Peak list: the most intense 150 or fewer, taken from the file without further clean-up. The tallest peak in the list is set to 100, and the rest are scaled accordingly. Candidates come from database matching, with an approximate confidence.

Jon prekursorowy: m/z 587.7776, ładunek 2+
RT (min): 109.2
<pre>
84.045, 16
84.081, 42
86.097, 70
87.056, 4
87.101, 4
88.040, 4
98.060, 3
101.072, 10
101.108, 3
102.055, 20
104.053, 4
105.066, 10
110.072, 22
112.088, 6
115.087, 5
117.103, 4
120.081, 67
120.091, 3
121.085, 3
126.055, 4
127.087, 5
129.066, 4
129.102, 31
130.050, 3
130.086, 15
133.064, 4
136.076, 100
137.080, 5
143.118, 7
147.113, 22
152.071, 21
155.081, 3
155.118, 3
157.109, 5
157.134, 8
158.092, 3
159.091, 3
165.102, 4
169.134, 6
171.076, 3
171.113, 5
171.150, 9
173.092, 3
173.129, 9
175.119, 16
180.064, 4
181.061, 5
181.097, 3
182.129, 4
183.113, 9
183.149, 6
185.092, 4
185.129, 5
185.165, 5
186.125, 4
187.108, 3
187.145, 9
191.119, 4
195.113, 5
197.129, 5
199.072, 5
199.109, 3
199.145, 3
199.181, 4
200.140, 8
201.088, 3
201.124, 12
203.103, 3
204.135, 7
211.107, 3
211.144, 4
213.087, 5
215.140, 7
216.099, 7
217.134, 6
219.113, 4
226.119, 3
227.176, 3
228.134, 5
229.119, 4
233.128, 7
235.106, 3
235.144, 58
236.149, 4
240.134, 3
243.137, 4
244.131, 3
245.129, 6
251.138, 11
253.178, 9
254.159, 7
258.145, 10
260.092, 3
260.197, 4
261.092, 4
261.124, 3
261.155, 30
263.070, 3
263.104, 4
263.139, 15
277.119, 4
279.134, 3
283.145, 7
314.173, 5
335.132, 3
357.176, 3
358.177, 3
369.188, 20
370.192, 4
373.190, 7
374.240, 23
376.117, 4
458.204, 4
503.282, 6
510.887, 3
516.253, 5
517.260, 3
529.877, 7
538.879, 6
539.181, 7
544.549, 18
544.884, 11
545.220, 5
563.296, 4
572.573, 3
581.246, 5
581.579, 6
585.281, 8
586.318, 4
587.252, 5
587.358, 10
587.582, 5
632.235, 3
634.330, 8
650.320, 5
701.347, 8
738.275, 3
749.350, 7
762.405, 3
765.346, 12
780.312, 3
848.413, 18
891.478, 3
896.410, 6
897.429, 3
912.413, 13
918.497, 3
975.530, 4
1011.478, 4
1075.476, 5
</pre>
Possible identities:
* VYFDM[Oxidation]EIGGK (confident)
Mods: oxidation on M5
Formula: C53H79N11O17S
Calculated monoisotopic mass: 1173.5376 Da
Cleavages seen: 9 of 9
Protein's organism: Caenorhabditis elegans
Measured neutral mass: 1173.541 Da
Fragment annotation: 84.045 imm. E-H2O | 84.081 imm. K-NH3 | 86.097 imm. L/I | 87.101 imm. L/I+i | 88.040 imm. D | 101.108 imm. K | 102.055 imm. E | 104.053 imm. M | 120.081 imm. F | 121.085 imm. F+i | 129.102 y1-H2O | 130.086 y1-NH3 | 136.076 imm. Y | 137.080 imm. Y+i | 143.118 IG-CO internal | 147.113 y1 | 171.113 IG internal | 186.125 y2-H2O | 187.108 y2-NH3 | 204.135 y2 | 228.134 IGG internal | 235.106 FD-CO internal | 235.144 a2 | 236.149 a2+i | 243.137 y5-H2O²⁺ | 244.131 y3-NH3 | 245.129 b2-H2O | 261.155 y3 | 263.070 DM[Oxidation] internal | 263.104 FD internal | 263.139 b2 | 357.176 EIGG internal | 374.240 y4 | 503.282 y5 | 539.181 FDM[Oxidation]E internal | 586.318 y6-CH4SO | 650.320 y6 | 701.347 y7-CH4SO | 765.346 y7 | 848.413 y8-CH4SO | 912.413 y8 | 1011.478 y9-CH4SO | 1075.476 y9

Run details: The study's record names Caenorhabditis elegans and Homo sapiens. Protease used: trypsin. The spectra come from Q Exactive HF, and fragmentation was by HCD.